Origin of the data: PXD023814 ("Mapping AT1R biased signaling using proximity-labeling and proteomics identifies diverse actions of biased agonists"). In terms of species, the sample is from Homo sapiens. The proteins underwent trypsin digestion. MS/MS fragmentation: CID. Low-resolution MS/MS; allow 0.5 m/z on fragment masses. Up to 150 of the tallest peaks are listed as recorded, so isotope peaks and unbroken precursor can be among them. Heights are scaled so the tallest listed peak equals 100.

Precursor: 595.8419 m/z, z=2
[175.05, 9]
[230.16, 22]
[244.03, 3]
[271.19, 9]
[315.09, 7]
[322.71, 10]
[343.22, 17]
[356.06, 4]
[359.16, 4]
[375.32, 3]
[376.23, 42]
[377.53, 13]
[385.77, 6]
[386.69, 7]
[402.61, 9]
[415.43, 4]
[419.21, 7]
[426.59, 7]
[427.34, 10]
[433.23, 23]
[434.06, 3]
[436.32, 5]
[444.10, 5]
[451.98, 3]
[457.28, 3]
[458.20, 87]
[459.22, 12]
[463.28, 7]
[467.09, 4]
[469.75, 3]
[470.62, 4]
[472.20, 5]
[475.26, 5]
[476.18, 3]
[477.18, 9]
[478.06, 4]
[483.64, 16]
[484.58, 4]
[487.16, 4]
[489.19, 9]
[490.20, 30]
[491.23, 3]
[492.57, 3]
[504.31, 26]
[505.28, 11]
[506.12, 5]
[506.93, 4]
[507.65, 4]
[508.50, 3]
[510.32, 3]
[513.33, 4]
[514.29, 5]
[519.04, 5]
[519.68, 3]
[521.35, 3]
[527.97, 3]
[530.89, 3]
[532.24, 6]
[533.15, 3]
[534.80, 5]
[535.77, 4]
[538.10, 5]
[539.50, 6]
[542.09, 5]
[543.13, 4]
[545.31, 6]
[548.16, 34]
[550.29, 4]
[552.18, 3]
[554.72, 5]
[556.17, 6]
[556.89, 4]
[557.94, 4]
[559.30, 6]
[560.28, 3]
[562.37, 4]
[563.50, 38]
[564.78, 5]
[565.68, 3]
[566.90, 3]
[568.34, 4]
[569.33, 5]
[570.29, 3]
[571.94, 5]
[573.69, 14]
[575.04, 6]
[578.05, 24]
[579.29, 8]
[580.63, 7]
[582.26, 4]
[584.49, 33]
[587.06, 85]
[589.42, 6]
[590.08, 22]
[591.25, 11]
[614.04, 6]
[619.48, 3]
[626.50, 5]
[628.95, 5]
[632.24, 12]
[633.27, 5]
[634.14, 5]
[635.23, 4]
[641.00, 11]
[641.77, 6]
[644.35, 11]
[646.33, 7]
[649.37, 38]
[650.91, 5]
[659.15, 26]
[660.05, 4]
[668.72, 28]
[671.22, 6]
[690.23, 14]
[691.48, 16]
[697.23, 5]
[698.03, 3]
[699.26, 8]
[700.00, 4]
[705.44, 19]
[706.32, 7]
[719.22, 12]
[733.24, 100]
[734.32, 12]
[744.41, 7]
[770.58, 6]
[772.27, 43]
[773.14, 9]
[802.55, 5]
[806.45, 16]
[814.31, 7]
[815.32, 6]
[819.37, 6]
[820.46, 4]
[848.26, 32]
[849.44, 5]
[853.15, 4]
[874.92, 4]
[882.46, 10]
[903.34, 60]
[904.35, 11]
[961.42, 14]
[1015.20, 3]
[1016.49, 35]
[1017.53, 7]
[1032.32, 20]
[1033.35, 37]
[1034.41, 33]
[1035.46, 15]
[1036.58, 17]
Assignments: 175.05 y1; 532.24 y4; 646.33 y5; 733.24 y6; 848.26 y7; 343.22 b1; 458.20 b2; 659.15 b4; 772.27 b5; 903.34 b6; 1016.49 b7; 315.09 a1; 587.06 p-H2O(2+); 459.22 b2 iso1; 660.05 b4 iso1; 734.32 y6 iso1; 773.14 b5 iso1; 849.44 y7 iso1; 904.35 b6 iso1; 1017.53 b7 iso1
Likeliest peptide: [+229.1629]-LDSNLMIR
Assignment confidence: 99%
Competing matches: none in contention
PTMs: a TMT 6/10/11-plex tag on the N-terminus; Calculated mass: 1189.6692 Da; Precursor mass error: +0.1 ppm; Cleavages seen: 7 of 7; Protein match: Transmembrane protein 132E (TMEM132E, Q6IEE7); Residues: 290-297; Residues the ladder does not order: none